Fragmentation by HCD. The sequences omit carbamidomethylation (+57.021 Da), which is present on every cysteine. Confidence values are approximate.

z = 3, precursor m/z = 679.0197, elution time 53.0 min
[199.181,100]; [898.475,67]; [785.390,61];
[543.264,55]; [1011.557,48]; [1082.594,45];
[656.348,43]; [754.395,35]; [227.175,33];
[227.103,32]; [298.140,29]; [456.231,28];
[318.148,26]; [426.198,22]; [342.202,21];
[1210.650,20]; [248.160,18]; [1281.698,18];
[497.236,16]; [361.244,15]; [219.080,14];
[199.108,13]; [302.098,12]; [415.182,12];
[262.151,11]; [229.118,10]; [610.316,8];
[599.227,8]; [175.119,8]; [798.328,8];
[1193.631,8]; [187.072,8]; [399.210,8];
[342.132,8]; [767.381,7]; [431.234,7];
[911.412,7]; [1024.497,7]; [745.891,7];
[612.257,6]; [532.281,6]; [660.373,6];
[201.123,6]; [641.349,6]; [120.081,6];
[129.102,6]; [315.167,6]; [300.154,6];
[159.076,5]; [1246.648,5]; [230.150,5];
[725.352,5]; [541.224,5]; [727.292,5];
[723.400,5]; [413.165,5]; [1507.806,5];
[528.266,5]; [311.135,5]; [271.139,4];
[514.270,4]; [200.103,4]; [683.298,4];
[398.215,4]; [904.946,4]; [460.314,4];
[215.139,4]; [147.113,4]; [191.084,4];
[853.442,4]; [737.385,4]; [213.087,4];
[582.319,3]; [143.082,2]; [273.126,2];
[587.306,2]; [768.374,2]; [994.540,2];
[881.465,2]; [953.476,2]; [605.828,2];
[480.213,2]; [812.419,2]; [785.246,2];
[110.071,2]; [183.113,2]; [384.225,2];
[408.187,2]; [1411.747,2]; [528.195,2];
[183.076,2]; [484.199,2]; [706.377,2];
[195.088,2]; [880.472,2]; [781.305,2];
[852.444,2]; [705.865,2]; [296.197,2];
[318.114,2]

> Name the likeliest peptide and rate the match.
ILDADPEAQALLEISGHSR
Confidence: near certain, 99%

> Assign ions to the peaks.
* 110.071 = immonium H
* 159.076 = internal-DA-28
* 175.119 = y1
* 183.113 = internal-IS-18
* 187.072 = internal-DA
* 195.088 = internal-GH
* 199.108 = internal-PE-28
* 199.181 = a2
* 200.103 = internal-AQ
* 201.123 = internal-IS
* 213.087 = internal-DP
* 227.103 = internal-PE
* 227.175 = b2
* 229.118 = internal-LD
* 262.151 = y2
* 271.139 = internal-AQA
* 298.140 = internal-PEA
* 300.154 = internal-LDA
* 302.098 = internal-DAD
* 342.132 = internal-DPE
* 342.202 = b3
* 384.225 = internal-AQAL
* 399.210 = y3
* 413.165 = internal-ADPE
* 415.182 = internal-LDAD
* 426.198 = internal-PEAQ
* 456.231 = y4
* 497.236 = internal-PEAQA
* 528.266 = b5
* 543.264 = y5
* 605.828 = y11^2
* 610.316 = internal-PEAQAL
* 641.349 = y12^2
* 656.348 = y6
* 705.865 = y13^2
* 754.395 = y14^2
* 767.381 = y7-18
* 785.390 = y7
* 898.475 = y8
* 904.946 = y17^2
* 994.540 = y9-17
* 1011.557 = y9
* 1024.497 = b10
* 1082.594 = y10
* 1193.631 = y11-17
* 1210.650 = y11
* 1281.698 = y12